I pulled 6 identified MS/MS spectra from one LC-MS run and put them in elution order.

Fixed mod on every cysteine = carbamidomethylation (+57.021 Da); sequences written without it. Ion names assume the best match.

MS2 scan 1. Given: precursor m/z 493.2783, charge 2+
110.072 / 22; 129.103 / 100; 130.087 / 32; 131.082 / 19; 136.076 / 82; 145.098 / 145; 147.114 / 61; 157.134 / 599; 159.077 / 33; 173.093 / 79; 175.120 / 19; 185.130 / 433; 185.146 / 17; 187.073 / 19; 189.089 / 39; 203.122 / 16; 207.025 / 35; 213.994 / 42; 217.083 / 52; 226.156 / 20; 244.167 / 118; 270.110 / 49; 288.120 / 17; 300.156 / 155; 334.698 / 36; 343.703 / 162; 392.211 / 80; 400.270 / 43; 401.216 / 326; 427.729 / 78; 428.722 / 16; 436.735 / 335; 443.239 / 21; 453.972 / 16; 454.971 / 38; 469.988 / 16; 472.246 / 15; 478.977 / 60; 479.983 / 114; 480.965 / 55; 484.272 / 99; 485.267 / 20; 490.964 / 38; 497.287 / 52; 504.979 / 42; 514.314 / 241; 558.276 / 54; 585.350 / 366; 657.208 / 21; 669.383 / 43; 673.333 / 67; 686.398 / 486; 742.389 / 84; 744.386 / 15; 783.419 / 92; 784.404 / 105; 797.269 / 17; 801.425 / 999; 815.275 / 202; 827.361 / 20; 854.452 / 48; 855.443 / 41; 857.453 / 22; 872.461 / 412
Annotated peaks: {"147.114": "y1 +K", "244.167": "y2 +P", "400.270": "y3 +R", "514.314": "y4 +N", "585.350": "y5 +A", "686.398": "y6 +T", "343.703": "y6 2+", "801.425": "y7 +D", "401.216": "y7 2+", "872.461": "y8 +A", "436.735": "y8 2+", "185.130": "b2 +LA", "300.156": "b3 +D", "472.246": "b5 +TA", "742.389": "b7 +NR", "129.103": "y1-H2O", "130.087": "y1-NH3", "226.156": "y2-H2O", "497.287": "y4-NH3", "334.698": "y6-H2O 2+", "783.419": "y7-H2O", "784.404": "y7-NH3", "392.211": "y7-H2O 2+", "854.452": "y8-H2O", "855.443": "y8-NH3", "427.729": "y8-H2O 2+", "157.134": "a2", "484.272": "prec-H2O 2+", "145.098": "int. TA-CO", "159.077": "int. AD-CO", "173.093": "int. TA", "187.073": "int. AD", "189.089": "int. DT-CO", "217.083": "int. DT", "270.110": "int. ADT-H2O", "288.120": "int. ADT", "443.239": "int. TANR"}
Possible sequences:
#1 LADTANRPK, high
Matched intensity: 84% | From protein: Serine/threonine-protein kinase PAK 5 (PAK5, Q9P286) | Protein positions: 43-51 | Residues whose order the peaks leave open: none

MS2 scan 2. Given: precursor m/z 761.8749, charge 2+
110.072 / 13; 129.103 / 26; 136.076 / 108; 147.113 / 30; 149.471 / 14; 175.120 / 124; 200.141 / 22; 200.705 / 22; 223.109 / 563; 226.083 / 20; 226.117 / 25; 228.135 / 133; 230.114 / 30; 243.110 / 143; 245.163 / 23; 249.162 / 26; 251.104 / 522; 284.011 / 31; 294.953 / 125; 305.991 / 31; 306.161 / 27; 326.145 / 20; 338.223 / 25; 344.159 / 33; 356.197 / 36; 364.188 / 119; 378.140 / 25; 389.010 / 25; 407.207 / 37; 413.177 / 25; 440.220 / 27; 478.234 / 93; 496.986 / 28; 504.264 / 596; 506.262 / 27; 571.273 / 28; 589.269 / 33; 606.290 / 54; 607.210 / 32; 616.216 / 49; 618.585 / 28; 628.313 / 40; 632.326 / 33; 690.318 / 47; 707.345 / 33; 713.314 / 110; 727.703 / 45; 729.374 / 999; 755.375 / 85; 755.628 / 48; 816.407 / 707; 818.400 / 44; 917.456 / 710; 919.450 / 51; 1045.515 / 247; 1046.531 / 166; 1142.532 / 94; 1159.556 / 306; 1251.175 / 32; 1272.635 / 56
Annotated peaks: {"175.120": "y1 +R", "306.161": "y2 +M", "407.207": "y3 +T", "504.264": "y4 +P", "632.326": "y5 +Q", "729.374": "y6 +P", "816.407": "y7 +S", "917.456": "y8 +T", "1045.515": "y9 +Q", "1159.556": "y10 +N", "1272.635": "y11 +L", "251.104": "b2 +SY", "364.188": "b3 +L", "478.234": "b4 +N", "606.290": "b5 +Q", "707.345": "b6 +T", "1142.532": "y10-NH3", "571.273": "y10-H2O 2+", "628.313": "y11-NH3 2+", "589.269": "b5-NH3", "690.318": "b6-NH3", "223.109": "a2", "200.141": "int. LN-CO", "228.135": "int. LN", "230.114": "int. QT", "243.110": "int. NQ", "326.145": "int. NQT-H2O", "344.159": "int. NQT", "356.197": "int. LNQ", "136.076": "imm(Y)"}
Possible sequences:
#1 SYLNQTSPQPTMR, high
Matched intensity: 83% | From protein: Serine/threonine-protein kinase PAK 5 (PAK5, Q9P286) | Protein positions: 271-283 | Residues whose order the peaks leave open: S1-Y2

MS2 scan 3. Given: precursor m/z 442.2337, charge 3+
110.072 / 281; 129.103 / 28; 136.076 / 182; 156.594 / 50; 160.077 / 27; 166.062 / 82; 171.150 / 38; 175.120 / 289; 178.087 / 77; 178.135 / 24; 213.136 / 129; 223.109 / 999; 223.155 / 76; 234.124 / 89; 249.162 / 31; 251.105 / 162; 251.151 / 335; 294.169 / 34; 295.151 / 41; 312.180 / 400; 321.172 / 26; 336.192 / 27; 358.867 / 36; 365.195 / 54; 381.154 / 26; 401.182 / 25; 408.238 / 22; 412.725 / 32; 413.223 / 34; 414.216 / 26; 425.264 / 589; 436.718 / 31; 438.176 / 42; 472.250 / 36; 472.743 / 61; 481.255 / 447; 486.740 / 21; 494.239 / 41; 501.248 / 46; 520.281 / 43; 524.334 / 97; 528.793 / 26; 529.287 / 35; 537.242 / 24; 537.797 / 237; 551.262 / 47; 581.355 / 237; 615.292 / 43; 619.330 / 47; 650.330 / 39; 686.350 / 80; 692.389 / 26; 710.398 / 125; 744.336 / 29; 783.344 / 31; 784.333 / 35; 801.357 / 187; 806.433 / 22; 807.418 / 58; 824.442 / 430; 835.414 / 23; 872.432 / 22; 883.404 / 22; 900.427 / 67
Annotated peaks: {"175.120": "y1 +R", "312.180": "y2 +H", "156.594": "y2 2+", "425.264": "y3 +I", "213.136": "y3 2+", "524.334": "y4 +V", "581.355": "y5 +G", "710.398": "y6 +Q[+0.9840]", "824.442": "y7 +N", "412.725": "y7 2+", "481.255": "y8 2+ +H", "321.172": "y8 3+", "537.797": "y9 2+ +L", "358.867": "y9 3+", "619.330": "y10 2+ +Y", "413.223": "y10 3+", "251.105": "b2 +SY", "501.248": "b4 +LH", "615.292": "b5 +N", "744.336": "b6 +Q[+0.9840]", "801.357": "b7 +G", "401.182": "b7 2+", "900.427": "b8 +V", "294.169": "y2-H2O", "295.151": "y2-NH3", "408.238": "y3-NH3", "807.418": "y7-NH3", "472.743": "y8-NH3 2+", "529.287": "y9-NH3 2+", "783.344": "b7-H2O", "784.333": "b7-NH3", "883.404": "b8-NH3", "223.109": "a2", "336.192": "a3", "872.432": "a8", "223.155": "int. LH-CO", "251.151": "int. LH", "365.195": "int. LHN", "381.154": "int. HNQ[+0.9840]", "414.216": "int. YLH", "438.176": "int. HNQ[+0.9840]G", "494.239": "int. LHNQ[+0.9840]", "110.072": "imm(H)", "136.076": "imm(Y)"}
Possible sequences:
#1 SYLHNQ[+0.9840]GVIHR, high
Matched intensity: 88% | From protein: Serine/threonine-protein kinase PAK 5 (PAK5, Q9P286) | Protein positions: 557-567 | Residues whose order the peaks leave open: none

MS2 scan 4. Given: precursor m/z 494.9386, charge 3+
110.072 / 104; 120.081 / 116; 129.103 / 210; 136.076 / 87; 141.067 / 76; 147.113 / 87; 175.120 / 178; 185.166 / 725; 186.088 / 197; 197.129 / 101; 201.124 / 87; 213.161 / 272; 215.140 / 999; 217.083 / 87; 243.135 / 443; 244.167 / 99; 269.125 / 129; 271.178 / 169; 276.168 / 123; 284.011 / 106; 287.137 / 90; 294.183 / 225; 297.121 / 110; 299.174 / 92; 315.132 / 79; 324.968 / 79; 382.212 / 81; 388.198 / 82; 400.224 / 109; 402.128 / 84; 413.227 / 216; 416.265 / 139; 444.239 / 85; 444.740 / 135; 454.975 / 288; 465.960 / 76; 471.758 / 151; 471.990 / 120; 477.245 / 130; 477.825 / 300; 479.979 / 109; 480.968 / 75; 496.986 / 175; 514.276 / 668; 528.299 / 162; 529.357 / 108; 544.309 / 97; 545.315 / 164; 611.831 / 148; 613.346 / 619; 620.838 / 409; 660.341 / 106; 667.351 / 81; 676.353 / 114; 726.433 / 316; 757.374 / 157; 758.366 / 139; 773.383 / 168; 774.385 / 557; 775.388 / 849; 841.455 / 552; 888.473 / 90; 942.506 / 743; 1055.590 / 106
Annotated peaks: {"175.120": "y1 +R", "276.168": "y2 +T", "413.227": "y3 +H", "514.276": "y4 +T", "613.346": "y5 +V", "726.433": "y6 +I", "841.455": "y7 +D", "942.506": "y8 +T", "471.758": "y8 2+", "1055.590": "y9 +L", "528.299": "y9 2+", "620.838": "y12 2+ +GGA", "243.135": "b2 +LE", "757.374": "b8", "611.831": "y12-H2O 2+", "676.353": "y13-H2O 2+", "215.140": "a2", "185.166": "int. IV-CO", "186.088": "int. GGA", "201.124": "int. VT", "213.161": "int. IV", "217.083": "int. TD", "299.174": "int. GGAL", "315.132": "int. EGGA", "110.072": "imm(H)"}
Possible sequences:
#1 LEGGALTDIVTHTR, high
Matched intensity: 56% | Residues whose order the peaks leave open: L1-E2, G3-A5

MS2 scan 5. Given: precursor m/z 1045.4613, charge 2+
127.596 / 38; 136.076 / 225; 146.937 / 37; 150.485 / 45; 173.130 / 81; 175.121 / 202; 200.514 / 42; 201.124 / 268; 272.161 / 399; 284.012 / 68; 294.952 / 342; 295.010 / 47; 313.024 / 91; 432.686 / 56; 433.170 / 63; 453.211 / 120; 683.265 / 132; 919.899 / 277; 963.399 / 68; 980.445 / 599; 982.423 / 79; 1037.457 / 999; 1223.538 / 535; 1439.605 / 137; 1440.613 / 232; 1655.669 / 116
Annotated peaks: {"175.121": "y1 +R", "453.211": "y3 +YD", "683.265": "y5 +DD", "980.445": "y8 +PSL", "1037.457": "y9 +G", "1223.538": "y10 +W", "1439.605": "y12 +SE", "1655.669": "y14 +SE", "201.124": "b2 +SL", "272.161": "b3 +A", "963.399": "y8-NH3", "173.130": "a2", "136.076": "imm(Y)", "1440.613": "y12 isotope"}
Possible sequences:
#1 SLAYSESEWGPSLDDYDR, high
Matched intensity: 78% | From protein: Serine/threonine-protein kinase PAK 5 (PAK5, Q9P286) | Protein positions: 249-266 | Residues whose order the peaks leave open: S1-L2, S5-E6, S7-E8, P11-L13, Y16-D17

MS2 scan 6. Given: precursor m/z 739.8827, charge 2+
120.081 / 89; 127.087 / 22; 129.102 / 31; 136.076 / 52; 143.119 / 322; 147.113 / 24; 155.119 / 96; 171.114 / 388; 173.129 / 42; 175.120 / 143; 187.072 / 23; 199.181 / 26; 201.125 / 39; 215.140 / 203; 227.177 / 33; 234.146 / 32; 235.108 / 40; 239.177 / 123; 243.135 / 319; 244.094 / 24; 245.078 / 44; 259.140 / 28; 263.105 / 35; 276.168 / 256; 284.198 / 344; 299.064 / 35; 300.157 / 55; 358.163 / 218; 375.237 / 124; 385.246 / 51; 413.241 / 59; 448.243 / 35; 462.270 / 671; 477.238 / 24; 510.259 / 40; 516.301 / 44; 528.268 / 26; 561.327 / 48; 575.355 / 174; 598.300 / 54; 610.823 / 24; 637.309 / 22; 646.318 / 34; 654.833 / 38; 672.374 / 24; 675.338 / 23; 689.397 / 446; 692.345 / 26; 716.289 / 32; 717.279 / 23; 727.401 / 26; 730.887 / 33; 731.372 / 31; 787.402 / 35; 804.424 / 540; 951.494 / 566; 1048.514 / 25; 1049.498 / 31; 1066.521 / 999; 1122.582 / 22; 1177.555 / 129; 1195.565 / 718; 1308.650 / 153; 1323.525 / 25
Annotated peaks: {"175.120": "y1 +R", "276.168": "y2 +T", "375.237": "y3 +V", "462.270": "y4 +S", "575.355": "y5 +I", "689.397": "y6 +N", "804.424": "y7 +D", "951.494": "y8 +F", "1066.521": "y9 +D", "1195.565": "y10 +E", "1308.650": "y11 +L", "654.833": "y11 2+", "171.114": "b2 +GL", "284.198": "b3 +L", "413.241": "b4 +E", "528.268": "b5 +D", "675.338": "b6 +F", "259.140": "y2-NH3", "672.374": "y6-NH3", "787.402": "y7-NH3", "1048.514": "y9-H2O", "1049.498": "y9-NH3", "1177.555": "y10-H2O", "646.318": "y11-NH3 2+", "510.259": "b5-H2O", "143.119": "a2", "385.246": "a4", "731.372": "prec-NH3 2+", "173.129": "int. IS-CO", "199.181": "int. LL-CO", "201.125": "int. IS", "215.140": "int. LE-CO", "227.177": "int. LL", "235.108": "int. DF-CO", "243.135": "int. LE", "245.078": "int. ED", "263.105": "int. DF", "358.163": "int. LED", "120.081": "imm(F)"}
Possible sequences:
#1 GLLEDFDNISVTR, high
Matched intensity: 89% | From protein: Serine/threonine-protein kinase PAK 5 (PAK5, Q9P286) | Protein positions: 84-96 | Residues whose order the peaks leave open: G1-L2

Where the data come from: The sample derives from Homo sapiens. The peptide ions were fragmented by HCD.